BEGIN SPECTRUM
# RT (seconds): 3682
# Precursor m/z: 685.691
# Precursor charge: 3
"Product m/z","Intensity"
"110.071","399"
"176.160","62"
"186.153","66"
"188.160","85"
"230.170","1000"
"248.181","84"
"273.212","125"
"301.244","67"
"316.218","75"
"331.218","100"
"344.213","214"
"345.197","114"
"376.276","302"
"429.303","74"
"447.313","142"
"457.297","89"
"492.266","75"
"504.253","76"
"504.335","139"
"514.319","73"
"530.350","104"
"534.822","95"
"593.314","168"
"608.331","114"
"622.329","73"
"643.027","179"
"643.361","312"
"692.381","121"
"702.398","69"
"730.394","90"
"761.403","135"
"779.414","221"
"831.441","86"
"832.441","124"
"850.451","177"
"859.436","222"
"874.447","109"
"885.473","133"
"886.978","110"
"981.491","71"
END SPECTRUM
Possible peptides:
  [+229.1629]-NLGESEIRDAM[+15.9949]M[+15.9949]AK[+229.1629], 0.99
Theoretical neutral mass: 2054.0542 Da | Share of listed intensity explained: 48% | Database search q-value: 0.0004 | Protein: 26S proteasome non-ATPase regulatory subunit 6 (Psmd6, Q99JI4) | Residues: 94-107 | Residues whose order the peaks leave open: I7-D9, A10-M12
Annotated peaks: 230.170 -> tag ion, 316.218 -> a1, 344.213 -> b1, 376.276 -> y1, 429.303 -> a2, 447.313 -> y2, 457.297 -> b2, 514.319 -> b3, 530.350 -> y3-CH4SO, 622.329 -> b9++, 643.361 -> b4, 702.398 -> a5, 730.394 -> b5, 831.441 -> a6, 859.436 -> b6

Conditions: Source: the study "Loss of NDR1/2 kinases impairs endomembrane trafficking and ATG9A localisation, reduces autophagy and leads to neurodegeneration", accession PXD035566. Biological source: Mus musculus. Conditions of this sample: strain: C57BL/6J background; material: hippocampus; time: postnatal day 20; extract: total proteome (phospho-enrichment flow-through), high-pH reversed-phase fraction; tmt mix: 5 control and 5 Ndr1/2 double knockout hippocampi; fraction: high-pH fraction 4. Protease: trypsin. Setup: Orbitrap Eclipse, HCD.